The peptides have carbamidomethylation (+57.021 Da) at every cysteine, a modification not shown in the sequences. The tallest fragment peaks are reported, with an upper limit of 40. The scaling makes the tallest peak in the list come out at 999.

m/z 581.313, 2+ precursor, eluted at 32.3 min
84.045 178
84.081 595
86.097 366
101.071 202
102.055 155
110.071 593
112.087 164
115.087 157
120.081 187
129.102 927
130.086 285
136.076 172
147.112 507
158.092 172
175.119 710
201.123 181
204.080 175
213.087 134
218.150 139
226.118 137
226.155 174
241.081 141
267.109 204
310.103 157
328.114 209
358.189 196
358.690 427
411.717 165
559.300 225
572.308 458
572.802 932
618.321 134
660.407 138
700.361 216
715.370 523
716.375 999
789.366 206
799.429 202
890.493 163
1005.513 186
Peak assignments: 175.119 is y1 +R, 660.407 is y6, 890.493 is y8 +TE, 1005.513 is y9 +D, 700.361 is b6, 799.429 is b7 +V, 158.092 is y1-NH3, 572.308 is parent-H2O²⁺, 572.802 is parent-NH3²⁺, 84.045 is Imm-E-H2O, 102.055 is Imm-E, 112.087 is Imm-R-NH3
Likeliest peptide: RDTEVVVTSR
Confidence in the match: 0.99
Not ruled out: none close
Molecular formula: C47H84N16O18; Calculated monoisotopic mass: 1160.6149 Da; Explained intensity: 30%; Backbone bonds with an ion: 6 of 9; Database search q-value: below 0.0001; Taxon: Mus musculus

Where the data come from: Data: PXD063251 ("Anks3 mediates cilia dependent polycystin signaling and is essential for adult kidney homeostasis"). The sample was prepared from Mus musculus. Protein digestion was performed with trypsin. Acquired on Q Exactive Plus.